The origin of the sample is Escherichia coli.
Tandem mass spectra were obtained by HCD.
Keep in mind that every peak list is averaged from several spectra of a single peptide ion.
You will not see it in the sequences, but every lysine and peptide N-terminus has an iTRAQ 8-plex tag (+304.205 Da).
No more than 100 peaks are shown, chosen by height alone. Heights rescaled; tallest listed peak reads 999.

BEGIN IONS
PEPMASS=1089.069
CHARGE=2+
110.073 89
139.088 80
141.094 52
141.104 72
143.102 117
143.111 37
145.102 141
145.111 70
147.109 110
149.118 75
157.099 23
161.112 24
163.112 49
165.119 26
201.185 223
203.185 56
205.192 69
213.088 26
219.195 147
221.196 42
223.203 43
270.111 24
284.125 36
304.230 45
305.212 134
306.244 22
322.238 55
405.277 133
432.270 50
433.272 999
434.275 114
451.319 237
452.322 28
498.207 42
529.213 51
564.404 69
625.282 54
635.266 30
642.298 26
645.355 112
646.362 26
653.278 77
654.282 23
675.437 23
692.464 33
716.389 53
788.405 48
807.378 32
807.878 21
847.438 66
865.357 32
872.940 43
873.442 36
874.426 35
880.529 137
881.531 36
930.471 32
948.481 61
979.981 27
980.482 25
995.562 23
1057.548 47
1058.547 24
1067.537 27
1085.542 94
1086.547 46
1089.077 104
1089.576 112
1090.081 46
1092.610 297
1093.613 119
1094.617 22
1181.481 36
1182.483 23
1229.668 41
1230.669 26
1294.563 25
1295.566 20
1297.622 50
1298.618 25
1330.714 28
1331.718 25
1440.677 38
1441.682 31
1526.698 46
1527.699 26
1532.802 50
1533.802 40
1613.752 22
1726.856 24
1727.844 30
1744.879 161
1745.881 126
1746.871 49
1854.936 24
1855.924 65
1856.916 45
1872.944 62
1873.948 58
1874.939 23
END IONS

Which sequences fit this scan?
QPDAMTHPDGMQIK
Confidence in the match: very high, 99%

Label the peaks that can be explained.
H immonium 110.073; int(PD) 213.088; int(PDG) 270.111; int(PDA) 284.125; whole tag 305.212; a1 405.277; b1 433.272; b1 iso1 434.275; y1 451.319; y1 iso1 452.322; int(PDGMQ) 529.213; y2 564.404; int(PDGMQI) 642.298; b3 645.355; b3 iso1 646.362; int(PDAMTH) 653.278; int(PDAMTH) iso1 654.282; y3-NH3 675.437; y3 692.464; b4 716.389; b12(2+) 807.378; b12(2+) iso1 807.878; b5 847.438; y13(2+) 872.940; y13(2+) iso1 873.442; y5 880.529; y5 iso1 881.531; b6-H2O 930.471; b6 948.481; y6 995.562; a7 1057.548; a7 iso1 1058.547; b7-H2O 1067.537; b7 1085.542; b7 iso1 1086.547; parent(2+) 1089.077; parent(2+) iso1 1089.576; parent(2+) iso2 1090.081; y7 1092.610; y7 iso1 1093.613; y7 iso2 1094.617; y8 1229.668; y8 iso1 1230.669; b9 1297.622; b9 iso1 1298.618; y9 1330.714; y9 iso1 1331.718; y11 1532.802; y11 iso1 1533.802; b12 1613.752; b13 1726.856; y13-NH3 1727.844; y13 1744.879; y13 iso1 1745.881; y13 iso2 1746.871

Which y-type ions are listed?
y1, y2, y3, y5, y6, y7, y8, y9, y11 and y13.

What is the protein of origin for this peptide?
DNA-binding transcriptional dual regulator CRP (crp, P0ACJ8), residues 154 to 167.

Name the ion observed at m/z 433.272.
The peak at m/z 433.272 is b1: the first residue (Q), charge 1+.